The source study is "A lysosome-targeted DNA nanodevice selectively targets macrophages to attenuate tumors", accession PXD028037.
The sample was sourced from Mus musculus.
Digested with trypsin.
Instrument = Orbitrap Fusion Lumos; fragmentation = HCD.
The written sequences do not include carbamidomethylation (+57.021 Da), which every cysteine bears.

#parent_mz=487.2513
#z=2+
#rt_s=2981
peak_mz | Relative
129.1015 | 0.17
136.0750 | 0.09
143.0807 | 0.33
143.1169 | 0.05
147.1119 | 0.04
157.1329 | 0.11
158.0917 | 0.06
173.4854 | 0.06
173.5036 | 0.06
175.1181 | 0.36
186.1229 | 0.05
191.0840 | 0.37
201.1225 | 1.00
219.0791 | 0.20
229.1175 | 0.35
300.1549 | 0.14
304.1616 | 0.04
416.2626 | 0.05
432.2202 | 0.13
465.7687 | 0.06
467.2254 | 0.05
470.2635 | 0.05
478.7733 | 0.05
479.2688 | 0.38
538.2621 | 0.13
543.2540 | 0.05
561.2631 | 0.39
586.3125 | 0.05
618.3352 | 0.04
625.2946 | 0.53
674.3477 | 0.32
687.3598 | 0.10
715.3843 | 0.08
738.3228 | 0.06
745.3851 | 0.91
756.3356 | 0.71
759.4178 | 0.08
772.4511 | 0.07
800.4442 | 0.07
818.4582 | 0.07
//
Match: DIAIEQER, 99%
Modified residues: none
Calculated monoisotopic mass: 972.4876 Da
Bond coverage: 6 of 7
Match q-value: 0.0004
Protein: Protein-tyrosine kinase 2-beta (Ptk2b, Q9QVP9)
Residues: 688-695
Stretches of unproven order: D1-I2
Matched peaks:
175.12 → y1
304.16 → y2
432.22 → y3
561.26 → y4
674.35 → y5
745.39 → y6
229.12 → b2
300.15 → b3
158.09 → y1-NH3
543.25 → y4-H2O
201.12 → a2
Probably co-isolated: SMMSAYER/2 at m/z 487.71, with b2 219.08, y3 467.23, y4 538.26, y5 625.29, y6 756.34